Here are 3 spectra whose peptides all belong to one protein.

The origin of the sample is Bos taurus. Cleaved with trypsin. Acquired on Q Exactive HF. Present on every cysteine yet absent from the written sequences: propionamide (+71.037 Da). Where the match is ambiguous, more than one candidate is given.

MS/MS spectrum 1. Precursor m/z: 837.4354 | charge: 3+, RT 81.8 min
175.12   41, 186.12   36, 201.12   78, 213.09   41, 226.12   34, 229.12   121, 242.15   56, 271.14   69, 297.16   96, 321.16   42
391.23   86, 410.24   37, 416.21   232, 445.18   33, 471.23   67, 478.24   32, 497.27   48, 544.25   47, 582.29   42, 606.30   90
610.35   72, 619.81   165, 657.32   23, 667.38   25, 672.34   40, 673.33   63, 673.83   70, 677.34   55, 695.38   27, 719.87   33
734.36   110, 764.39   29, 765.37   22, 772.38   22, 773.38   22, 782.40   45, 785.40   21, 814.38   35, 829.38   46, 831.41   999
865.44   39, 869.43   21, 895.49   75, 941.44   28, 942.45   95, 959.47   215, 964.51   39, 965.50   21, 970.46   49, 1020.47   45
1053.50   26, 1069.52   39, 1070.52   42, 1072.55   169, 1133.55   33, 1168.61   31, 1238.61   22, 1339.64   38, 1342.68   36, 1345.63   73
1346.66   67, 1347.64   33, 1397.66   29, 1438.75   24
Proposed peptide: LSPAQLGDICVGNVLQPGAGATMAR
Certainty: confident
Alternatives: none
Peak assignments:
y(1) +R	175.12
y(4) +TMA	478.24
y(6) +GA	606.30
y(7) +A	677.34
y(8) +G	734.36
y(9) +P	831.41
y(9)²⁺	416.21
y(10) +Q	959.47
y(11) +L	1072.55
y(14) +GNV	1342.68
b(2) +LS	201.12
b(5) +PAQ	497.27
b(6) +L	610.35
b(7) +G	667.38
b(8) +D	782.40
b(9) +I	895.49
b(10) +C	1069.52
b(11) +V	1168.61
b(14) +GNV	1438.75
y(9)-NH3	814.38
y(10)-NH3	942.45
y(10)-H2O²⁺	471.23
b(8)-H2O	764.39
b(8)-NH3	765.37
int. QP	226.12
int. DI	229.12
int. QL	242.15
int. VGN	271.14
int. PAQ	297.16
int. PAQL	410.24
int. CVGN	445.18
int. PAQLGD	582.29
b(10) iso1	1070.52

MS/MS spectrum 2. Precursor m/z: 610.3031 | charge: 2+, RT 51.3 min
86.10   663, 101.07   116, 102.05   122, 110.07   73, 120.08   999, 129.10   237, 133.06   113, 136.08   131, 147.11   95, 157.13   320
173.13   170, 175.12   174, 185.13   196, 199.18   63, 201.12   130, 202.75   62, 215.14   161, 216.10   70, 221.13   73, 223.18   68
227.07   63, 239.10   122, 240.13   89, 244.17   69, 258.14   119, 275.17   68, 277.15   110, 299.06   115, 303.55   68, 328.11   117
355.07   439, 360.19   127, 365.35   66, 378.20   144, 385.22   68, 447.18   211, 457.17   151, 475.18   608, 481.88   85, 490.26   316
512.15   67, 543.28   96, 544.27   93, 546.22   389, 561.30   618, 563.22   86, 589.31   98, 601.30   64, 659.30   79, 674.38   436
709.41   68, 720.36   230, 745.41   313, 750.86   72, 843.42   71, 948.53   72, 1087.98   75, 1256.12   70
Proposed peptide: [Gln->pyro-Glu]-QDTFALASQQK
Certainty: confident
Alternatives: none
Peak assignments:
y(1) +K	147.11
y(2) +Q	275.17
y(4) +SQ	490.26
y(5) +A	561.30
y(6) +L	674.38
y(7) +A	745.41
b(2) +[Gln->pyro-Glu]-QD	227.07
b(3) +T	328.11
b(4) +F	475.18
b(5) +A	546.22
b(6) +L	659.30
y(1)-H2O	129.10
y(2)-NH3	258.14
y(5)-NH3	544.27
b(4)-H2O	457.17
int. AL-CO	157.13
int. AL	185.13
int. SQ	216.10
immonium L/I	86.10
immonium Q	101.07
immonium F	120.08

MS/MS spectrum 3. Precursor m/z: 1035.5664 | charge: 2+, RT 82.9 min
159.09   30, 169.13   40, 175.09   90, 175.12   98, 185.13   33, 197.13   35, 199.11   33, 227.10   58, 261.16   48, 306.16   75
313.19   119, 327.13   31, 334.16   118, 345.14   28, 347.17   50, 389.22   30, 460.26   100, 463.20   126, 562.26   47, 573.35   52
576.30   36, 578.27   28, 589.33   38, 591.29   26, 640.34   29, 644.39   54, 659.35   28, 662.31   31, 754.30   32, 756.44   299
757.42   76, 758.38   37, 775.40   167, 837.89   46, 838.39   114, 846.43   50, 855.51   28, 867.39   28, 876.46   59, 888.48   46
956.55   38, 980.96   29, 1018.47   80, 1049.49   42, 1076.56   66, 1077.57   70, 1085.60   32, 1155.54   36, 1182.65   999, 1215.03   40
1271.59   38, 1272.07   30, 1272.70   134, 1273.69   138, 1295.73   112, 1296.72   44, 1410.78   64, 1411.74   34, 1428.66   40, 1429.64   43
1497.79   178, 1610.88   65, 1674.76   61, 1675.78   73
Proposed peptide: IAQFLSDIPETVPLSAVNR
Certainty: confident
Alternatives: none
Peak assignments:
y(1) +R	175.12
y(7)	756.44
y(8) +V	855.51
y(9) +T	956.55
y(10) +E	1085.60
y(11) +P	1182.65
y(12) +I	1295.73
y(13) +D	1410.78
y(14) +S	1497.79
y(15) +L	1610.88
b(2) +IA	185.13
b(3) +Q	313.19
b(4) +F	460.26
b(7) +LSD	775.40
b(8) +I	888.48
b(13)	1411.74
b(7)-NH3	758.38
int. VP-CO	169.13
int. VP	197.13
int. PE-CO	199.11
int. PE	227.10
int. FL	261.16
int. AQF	347.17
int. QFL	389.22

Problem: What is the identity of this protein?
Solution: Acetyl-CoA acyltransferase 1 (ACAA1, Q3ZC41).

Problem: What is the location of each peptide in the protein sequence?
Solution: LSPAQLGDICVGNVLQPGAGATMAR (78-102), IAQFLSDIPETVPLSAVNR (103-121), QDTFALASQQK (199-209).

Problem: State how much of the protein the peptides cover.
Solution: 55 of 424 residues; coverage 13%.